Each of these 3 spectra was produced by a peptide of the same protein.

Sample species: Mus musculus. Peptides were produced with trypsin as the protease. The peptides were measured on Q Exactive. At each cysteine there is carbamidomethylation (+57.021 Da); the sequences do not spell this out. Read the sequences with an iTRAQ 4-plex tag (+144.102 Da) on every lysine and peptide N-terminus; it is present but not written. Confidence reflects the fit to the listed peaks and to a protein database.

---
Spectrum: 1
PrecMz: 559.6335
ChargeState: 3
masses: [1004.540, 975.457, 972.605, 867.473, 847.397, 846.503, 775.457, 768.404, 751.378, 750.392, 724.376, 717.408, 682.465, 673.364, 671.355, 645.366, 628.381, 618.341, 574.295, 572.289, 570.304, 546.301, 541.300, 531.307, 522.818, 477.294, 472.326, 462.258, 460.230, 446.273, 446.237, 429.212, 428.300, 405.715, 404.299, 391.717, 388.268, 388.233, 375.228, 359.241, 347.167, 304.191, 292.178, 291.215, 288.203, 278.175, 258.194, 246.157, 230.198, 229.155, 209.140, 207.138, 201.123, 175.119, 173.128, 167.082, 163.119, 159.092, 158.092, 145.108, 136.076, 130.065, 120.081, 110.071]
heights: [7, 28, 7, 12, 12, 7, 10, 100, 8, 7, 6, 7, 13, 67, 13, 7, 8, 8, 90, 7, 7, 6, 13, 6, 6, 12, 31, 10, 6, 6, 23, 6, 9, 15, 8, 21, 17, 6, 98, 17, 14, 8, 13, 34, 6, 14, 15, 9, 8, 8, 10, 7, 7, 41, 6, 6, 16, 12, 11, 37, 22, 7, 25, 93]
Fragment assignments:
110.07 → immonium H
120.08 → immonium F
145.11 → cleaved tag
158.09 → y1-NH3
175.12 → y1
347.17 → b2
405.72 → b6 2+
446.24 → b3
546.30 → a4
570.30 → y4
574.30 → b4
645.37 → a5
671.36 → y5
673.36 → b5
750.39 → y6-H2O
751.38 → y6-NH3
768.40 → y6
867.47 → y7
1004.54 → y8
Assignment: SDVQVHVPTFTFR, 0.99

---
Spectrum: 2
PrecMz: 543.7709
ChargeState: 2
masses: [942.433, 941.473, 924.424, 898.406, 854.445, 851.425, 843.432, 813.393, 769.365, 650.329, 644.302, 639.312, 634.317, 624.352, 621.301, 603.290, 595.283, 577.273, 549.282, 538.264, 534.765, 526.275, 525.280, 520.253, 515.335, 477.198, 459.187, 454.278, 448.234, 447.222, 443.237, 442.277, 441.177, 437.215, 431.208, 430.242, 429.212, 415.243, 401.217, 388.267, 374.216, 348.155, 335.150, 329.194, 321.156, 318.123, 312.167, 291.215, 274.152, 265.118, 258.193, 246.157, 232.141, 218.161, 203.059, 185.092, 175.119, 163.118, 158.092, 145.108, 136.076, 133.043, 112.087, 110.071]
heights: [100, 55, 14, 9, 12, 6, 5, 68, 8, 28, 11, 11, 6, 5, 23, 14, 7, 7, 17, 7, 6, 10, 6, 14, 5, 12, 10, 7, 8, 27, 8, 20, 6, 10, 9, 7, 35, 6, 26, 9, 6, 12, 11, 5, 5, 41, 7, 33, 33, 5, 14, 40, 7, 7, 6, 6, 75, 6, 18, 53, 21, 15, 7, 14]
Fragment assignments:
112.09 → immonium R-NH3
133.04 → immonium C(cam)
136.08 → immonium Y
145.11 → cleaved tag
158.09 → y1-NH3
175.12 → y1
246.16 → a1
274.15 → b1
318.12 → y2-NH3
335.15 → y2
431.21 → y3-NH3
437.22 → b2
448.23 → y3
520.25 → b3-H2O
534.77 → prec-H2O 2+
538.26 → b3
549.28 → y4
621.30 → b4-H2O
639.31 → b4
650.33 → y5
813.39 → y6
Assignment: EYTTICR, 0.99

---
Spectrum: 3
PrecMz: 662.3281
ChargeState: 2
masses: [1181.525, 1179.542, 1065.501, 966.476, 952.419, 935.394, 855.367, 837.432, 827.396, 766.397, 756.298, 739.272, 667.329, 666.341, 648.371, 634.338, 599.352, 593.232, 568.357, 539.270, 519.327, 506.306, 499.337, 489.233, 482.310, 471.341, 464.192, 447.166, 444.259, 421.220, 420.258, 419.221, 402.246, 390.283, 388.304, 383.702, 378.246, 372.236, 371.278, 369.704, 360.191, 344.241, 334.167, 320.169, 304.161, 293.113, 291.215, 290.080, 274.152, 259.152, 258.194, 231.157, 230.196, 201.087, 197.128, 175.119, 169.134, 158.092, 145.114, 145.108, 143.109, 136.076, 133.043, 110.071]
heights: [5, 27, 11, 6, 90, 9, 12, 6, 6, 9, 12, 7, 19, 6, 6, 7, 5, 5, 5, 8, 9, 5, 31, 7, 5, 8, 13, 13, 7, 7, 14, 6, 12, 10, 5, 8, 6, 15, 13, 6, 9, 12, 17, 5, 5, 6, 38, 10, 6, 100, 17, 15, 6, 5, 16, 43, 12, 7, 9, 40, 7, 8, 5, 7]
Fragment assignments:
133.04 → immonium C(cam)
136.08 → immonium Y
145.11 → cleaved tag
158.09 → y1-NH3
169.13 → int(PV-CO)
175.12 → y1
197.13 → int(PV)
231.16 → a1
259.15 → b1
290.08 → int(EC)
293.11 → int(YE)
304.16 → y2
344.24 → a2
360.19 → int(PVY)
372.24 → b2
447.17 → y3-NH3
464.19 → y3
489.23 → int(PVYE)
568.36 → b4
593.23 → y4
739.27 → y5-NH3
756.30 → y5
855.37 → y6
935.39 → y7-NH3
952.42 → y7
1065.50 → y8
Assignment: NIPVYECER, 0.99

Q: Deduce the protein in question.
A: Interferon-inducible double-stranded RNA-dependent protein kinase activator A (Prkra, Q9WTX2).

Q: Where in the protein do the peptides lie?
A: NIPVYECER (48-56), SDVQVHVPTFTFR (57-69), EYTTICR (158-164).

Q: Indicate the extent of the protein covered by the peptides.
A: In residues: 29 of 313, or 9%.